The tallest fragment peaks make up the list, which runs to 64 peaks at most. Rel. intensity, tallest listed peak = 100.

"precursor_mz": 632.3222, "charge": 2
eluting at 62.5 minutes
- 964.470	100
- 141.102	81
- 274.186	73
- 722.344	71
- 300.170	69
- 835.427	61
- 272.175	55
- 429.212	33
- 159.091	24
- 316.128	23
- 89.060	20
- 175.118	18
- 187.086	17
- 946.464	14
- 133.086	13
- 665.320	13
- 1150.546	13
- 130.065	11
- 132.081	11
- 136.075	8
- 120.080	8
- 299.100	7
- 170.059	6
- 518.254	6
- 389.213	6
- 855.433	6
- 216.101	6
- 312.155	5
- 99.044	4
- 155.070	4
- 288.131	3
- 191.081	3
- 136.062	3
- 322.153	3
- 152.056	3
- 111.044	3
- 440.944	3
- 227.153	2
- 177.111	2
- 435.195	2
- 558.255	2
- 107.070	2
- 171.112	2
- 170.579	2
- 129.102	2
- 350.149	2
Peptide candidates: {"IWEIGFEDVR": "99%"}
Matched intensity: 72%
Bond coverage: 9 of 9
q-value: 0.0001
Residues the ladder does not order: none
Interpreted peaks:
120.080 imm F
159.091 imm W
171.112 internal IG
175.118 y1
272.175 a2
274.186 y2
288.131 internal WE-28
300.170 b2
316.128 internal WE
389.213 y3
429.212 b3
518.254 y4
665.320 y5
722.344 y6
835.427 y7
946.464 y8-18
964.470 y8
1150.546 y9

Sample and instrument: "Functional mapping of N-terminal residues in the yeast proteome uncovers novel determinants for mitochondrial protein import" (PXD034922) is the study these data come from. Origin (species): Saccharomyces cerevisiae. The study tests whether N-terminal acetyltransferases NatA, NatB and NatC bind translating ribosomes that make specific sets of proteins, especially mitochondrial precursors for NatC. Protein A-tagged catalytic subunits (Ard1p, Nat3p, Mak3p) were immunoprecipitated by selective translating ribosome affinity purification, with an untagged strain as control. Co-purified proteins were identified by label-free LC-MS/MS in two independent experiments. Proteins were proteolysed with trypsin. Acquisition: HCD on Q Exactive.